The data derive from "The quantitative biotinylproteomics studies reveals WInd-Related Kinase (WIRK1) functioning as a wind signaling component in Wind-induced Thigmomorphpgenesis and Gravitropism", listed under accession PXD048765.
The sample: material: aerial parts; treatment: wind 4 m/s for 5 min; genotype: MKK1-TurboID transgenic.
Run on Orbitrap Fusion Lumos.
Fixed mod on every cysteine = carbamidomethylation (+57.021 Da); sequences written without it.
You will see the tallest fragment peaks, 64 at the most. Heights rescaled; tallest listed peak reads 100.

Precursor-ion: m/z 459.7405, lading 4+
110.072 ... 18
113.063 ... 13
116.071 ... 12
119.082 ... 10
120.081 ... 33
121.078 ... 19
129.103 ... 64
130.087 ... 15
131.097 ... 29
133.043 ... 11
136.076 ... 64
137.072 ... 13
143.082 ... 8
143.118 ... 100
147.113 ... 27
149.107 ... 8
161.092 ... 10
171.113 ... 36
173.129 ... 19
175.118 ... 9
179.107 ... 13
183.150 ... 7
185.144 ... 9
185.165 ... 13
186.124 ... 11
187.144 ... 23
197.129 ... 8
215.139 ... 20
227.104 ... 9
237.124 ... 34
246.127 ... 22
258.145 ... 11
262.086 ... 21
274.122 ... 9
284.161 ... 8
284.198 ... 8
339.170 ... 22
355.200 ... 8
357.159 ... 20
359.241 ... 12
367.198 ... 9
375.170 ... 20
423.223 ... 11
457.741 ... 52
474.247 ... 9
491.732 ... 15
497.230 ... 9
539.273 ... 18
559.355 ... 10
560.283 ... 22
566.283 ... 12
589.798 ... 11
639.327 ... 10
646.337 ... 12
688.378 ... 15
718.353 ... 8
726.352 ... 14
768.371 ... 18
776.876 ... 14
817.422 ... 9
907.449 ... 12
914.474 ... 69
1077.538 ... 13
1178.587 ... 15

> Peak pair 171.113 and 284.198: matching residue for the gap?
The gap equals 113.085 and corresponds to leucine or isoleucine (L/I), which has a residue mass of 113.084.

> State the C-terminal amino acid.
Lysine, written K.

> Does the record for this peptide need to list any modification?
No, there is none to report.

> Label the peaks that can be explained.
- 147.11: y1
- 423.22: y3
- 560.28: y4
- 688.38: y5
- 817.42: y6
- 914.47: y7
- 457.74: y7^2
- 1077.54: y8
- 539.27: y8^2
- 1178.59: y9
- 589.80: y9^2
- 646.34: y10^2
- 726.35: y11^2
- 776.88: y12^2
- 171.11: b2
- 284.20: b3
- 129.10: y1-H2O
- 130.09: y1-NH3
- 258.15: y2-H2O
- 768.37: y12-NH3^2
- 143.12: a2
- 187.14: IT-CO internal
- 197.13: IT-H2O internal
- 215.14: IT internal
- 227.10: PE internal
- 246.13: CL-CO internal
- 262.09: TC internal
- 274.12: CL internal
- 355.20: PEK internal
- 357.16: ITC-H2O internal
- 375.17: ITC internal
- 639.33: PEKHF internal
- 110.07: H immonium
- 120.08: F immonium
- 133.04: C(cam) immonium
- 136.08: Y immonium

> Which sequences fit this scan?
{"AVITCLTYPEKHFEK": "firm, 99%"}